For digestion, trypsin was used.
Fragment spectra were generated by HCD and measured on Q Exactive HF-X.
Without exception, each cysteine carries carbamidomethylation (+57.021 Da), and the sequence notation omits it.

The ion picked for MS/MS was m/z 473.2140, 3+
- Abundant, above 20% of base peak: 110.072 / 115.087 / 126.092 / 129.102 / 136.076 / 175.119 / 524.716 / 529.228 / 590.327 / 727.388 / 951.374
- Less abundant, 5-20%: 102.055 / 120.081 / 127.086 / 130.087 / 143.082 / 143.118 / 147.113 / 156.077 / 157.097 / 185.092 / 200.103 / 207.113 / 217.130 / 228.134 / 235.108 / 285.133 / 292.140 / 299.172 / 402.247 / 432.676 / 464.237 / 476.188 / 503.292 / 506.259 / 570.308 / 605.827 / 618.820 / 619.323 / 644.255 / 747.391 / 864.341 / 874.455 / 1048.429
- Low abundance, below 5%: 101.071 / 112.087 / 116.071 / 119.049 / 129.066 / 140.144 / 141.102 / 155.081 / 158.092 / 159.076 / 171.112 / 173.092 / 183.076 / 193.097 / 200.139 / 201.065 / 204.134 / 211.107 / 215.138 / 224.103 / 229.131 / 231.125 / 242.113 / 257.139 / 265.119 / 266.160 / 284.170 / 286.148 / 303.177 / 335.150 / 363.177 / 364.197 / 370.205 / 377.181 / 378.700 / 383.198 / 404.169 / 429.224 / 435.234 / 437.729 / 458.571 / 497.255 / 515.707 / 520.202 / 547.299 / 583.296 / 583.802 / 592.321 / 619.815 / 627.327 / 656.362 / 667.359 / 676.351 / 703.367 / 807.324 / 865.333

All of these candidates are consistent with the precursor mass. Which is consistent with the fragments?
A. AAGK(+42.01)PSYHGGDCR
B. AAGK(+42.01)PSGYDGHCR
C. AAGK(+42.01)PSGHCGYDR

Candidate B: AAGK(+42.01)PSGYDGHCR. How many b and y ions match? 11 for A, 16 for B and 12 for C.

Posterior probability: 99%
Fragment annotation:
* 110.072 = H immonium
* 112.087 = R-NH3 immonium
* 115.087 = a2
* 126.092 = K(ac)-NH3 immonium
* 136.076 = Y immonium
* 143.082 = b2
* 143.118 = K(ac) immonium
* 158.092 = y1-NH3
* 175.119 = y1
* 200.103 = b3
* 224.103 = int PSG-H2O
* 242.113 = int PSG
* 265.119 = y4++
* 299.172 = int AGK(+42.01)
* 335.150 = y2
* 370.205 = b4
* 404.169 = y6++
* 432.676 = y7++
* 476.188 = y8++
* 515.707 = y9-H2O++
* 520.202 = int PSGYD
* 524.716 = y9++
* 529.228 = y4
* 644.255 = y5
* 807.324 = y6
* 864.341 = y7
* 951.374 = y8
* 1048.429 = y9